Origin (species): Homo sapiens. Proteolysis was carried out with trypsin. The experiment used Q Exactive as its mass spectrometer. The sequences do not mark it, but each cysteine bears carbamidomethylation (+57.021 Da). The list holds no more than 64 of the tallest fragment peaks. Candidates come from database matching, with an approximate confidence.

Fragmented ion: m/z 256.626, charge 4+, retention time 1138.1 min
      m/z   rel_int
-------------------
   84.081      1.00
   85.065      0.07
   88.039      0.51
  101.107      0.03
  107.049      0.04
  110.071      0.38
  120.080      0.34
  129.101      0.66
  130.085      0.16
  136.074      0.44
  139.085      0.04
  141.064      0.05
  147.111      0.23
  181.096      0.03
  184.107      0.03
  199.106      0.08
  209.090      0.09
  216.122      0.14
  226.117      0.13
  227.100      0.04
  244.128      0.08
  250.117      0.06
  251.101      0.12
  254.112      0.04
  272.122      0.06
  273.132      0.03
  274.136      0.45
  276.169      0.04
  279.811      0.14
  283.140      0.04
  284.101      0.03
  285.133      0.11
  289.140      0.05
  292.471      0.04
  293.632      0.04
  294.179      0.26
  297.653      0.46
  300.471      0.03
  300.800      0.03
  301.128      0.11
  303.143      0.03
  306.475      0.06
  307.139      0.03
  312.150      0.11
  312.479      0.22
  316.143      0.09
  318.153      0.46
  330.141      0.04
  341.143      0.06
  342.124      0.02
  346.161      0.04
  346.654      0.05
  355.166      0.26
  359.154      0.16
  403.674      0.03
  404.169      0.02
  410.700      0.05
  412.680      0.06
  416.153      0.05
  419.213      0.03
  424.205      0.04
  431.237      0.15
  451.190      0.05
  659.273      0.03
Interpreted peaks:
ion	m/z
imm(K-NH3)	84.081
imm(D)	88.039
imm(K)	101.107
imm(H)	110.071
imm(F)	120.080
y1-H2O	129.101
y1-NH3	130.085
imm(Y)	136.074
y1	147.111
y3²⁺	216.122
int. DK	244.128
int. YH-CO	273.132
y2-H2O	276.169
y6³⁺	279.811
int. HF	285.133
y4-NH3²⁺	289.140
y2	294.179
y4²⁺	297.653
int. YH	301.128
y7³⁺	318.153
y5-H2O²⁺	346.161
y5-NH3²⁺	346.654
y5²⁺	355.166
int. DKD	359.154
y6-NH3²⁺	410.700
int. DYH	416.153
y6²⁺	419.213
y3	431.237
Proposed peptide: ADKDYHFK
Certainty: confident
Not ruled out: none
Share of listed intensity explained: 72%
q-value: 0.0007
Organism: Homo sapiens
Residues the ladder does not order: none